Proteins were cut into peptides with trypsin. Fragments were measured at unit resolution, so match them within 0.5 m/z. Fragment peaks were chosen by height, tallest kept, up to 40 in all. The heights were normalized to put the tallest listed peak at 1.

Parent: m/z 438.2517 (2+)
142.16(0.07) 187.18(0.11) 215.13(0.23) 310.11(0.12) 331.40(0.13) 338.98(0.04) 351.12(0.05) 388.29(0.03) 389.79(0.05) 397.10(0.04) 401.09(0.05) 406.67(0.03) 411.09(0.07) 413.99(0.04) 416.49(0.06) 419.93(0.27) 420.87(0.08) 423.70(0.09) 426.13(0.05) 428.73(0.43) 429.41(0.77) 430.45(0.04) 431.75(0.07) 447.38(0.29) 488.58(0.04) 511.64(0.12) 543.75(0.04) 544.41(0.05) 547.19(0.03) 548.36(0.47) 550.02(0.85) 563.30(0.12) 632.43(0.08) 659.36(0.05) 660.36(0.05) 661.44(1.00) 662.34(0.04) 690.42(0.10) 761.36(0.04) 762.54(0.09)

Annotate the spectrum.
447.38 y4, 548.36 y5 +T, 661.44 y6 +I, 331.40 y6^2+, 762.54 y7 +T, 215.13 b2 +IT, 310.11 b3-18, 187.18 a2, 662.34 y6 13C

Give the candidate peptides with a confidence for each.
ITITGNTR
How sure: 0.98
Also possible: nothing close

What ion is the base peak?
That's y6 at m/z 661.44, in other words the last 6 residues (ITGNTR), charge 1+.

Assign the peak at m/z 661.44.
The annotation at m/z 661.44 is y6, which stands for the last 6 residues (ITGNTR), charge 1+.